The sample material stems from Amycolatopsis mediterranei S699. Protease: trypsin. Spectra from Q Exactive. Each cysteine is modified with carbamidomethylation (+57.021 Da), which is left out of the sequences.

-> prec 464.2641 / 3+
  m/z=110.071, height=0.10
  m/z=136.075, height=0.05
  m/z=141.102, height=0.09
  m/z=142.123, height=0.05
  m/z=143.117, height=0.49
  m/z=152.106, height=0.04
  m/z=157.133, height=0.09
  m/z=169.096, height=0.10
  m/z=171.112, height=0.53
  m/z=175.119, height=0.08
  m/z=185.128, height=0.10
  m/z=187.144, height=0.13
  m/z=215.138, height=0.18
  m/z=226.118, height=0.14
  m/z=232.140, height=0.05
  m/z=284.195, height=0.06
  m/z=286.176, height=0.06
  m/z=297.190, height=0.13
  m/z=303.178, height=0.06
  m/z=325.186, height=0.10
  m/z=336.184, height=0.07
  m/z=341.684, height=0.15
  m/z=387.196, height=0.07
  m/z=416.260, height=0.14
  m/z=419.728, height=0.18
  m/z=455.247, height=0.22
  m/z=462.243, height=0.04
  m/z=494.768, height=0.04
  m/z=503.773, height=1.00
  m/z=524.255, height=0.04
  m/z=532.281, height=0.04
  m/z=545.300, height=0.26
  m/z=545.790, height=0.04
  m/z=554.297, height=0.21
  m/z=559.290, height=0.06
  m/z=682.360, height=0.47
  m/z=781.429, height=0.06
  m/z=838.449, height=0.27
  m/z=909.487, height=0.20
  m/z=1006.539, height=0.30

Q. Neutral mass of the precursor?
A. Mass (neutral) 1389.770 Da, computed as (m/z − 1.00728) × 3.

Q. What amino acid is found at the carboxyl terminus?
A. Arginine (R)

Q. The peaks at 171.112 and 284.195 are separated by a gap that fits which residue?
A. The two peaks differ by 113.083; this matches leucine or isoleucine (L/I), residue mass 113.084.

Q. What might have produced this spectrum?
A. {"VALTPAGVHELAGR": "confident"}

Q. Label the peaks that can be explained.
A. immonium H 110.071, PA-CO internal 141.102, a2 143.117, AL-CO internal 157.133, PA internal 169.096, b2 171.112, y1 175.119, AL internal 185.128, LT-CO internal 187.144, LT internal 215.138, PAG internal 226.118, y2 232.140, b3 284.195, ALT internal 286.176, y3 303.178, PAGV internal 325.186, y6++ 341.684, y4 416.260, y8++ 419.728, y9++ 455.247, PAGVH internal 462.243, y10-H2O++ 494.768, y10++ 503.773, y5 545.300, y11++ 554.297, y6 682.360, y7 781.429, y8 838.449, y9 909.487, y10 1006.539

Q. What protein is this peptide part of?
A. Alanine dehydrogenase (RAM_40805, A0A9R0P5D0), residues 16 to 29.